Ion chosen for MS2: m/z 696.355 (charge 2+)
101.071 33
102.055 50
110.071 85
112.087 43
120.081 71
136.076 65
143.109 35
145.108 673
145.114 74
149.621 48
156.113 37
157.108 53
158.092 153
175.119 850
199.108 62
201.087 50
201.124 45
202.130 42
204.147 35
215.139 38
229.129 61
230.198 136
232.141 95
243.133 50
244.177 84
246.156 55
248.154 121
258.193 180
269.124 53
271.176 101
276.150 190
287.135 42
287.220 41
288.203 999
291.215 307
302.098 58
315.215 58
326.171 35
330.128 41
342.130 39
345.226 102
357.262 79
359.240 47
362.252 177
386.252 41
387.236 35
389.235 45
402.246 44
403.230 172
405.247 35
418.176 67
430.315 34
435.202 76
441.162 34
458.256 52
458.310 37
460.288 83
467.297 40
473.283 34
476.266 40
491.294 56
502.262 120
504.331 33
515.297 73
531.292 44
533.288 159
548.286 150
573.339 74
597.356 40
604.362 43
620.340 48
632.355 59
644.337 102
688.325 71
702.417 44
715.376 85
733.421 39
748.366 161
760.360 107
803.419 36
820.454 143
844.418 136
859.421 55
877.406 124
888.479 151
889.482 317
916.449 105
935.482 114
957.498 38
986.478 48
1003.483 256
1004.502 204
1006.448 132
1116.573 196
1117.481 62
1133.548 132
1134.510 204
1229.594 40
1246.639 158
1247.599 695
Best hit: (itraq4)-LQEEAEIMER (0.90)
Molecular formula: C55[13C]3H98N15[15N]O21S
Monoisotopic mass: 1390.6884 Da
Share of listed intensity explained: 32%
Bonds covered: 8 of 9
Protein: Dynein, axonemal, heavy chain 10 (Dnah10, D3YYQ8)
Measured neutral mass: 1390.695 Da
Order taken from the database: M8-E9
Identified fragments: 175.119 is y1, 145.108 is intact tag, 1134.510 is y9, 258.193 is b1, 748.366 is y6, 158.092 is y1-NH3, 548.286 is y4, 230.198 is a1, 844.418 is b6, 1006.448 is y8, 877.406 is y7, 644.337 is b4, 715.376 is b5, 435.202 is y3, 515.297 is b3, 418.176 is y3-NH3, 1117.481 is y9-NH3, 157.108 is y1-H2O, 102.055 is Imm-E, 112.087 is Imm-R-NH3, 287.135 is y2-NH3, 330.128 is internal EEA, 386.252 is b2, 957.498 is b7, 101.071 is Imm-Q

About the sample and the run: The sample was sourced from Mus musculus. The sample: material: sperm; itraq mix: Cmtm4 knockout and wild type. For digestion, trypsin was used. MS/MS acquired on Q Exactive.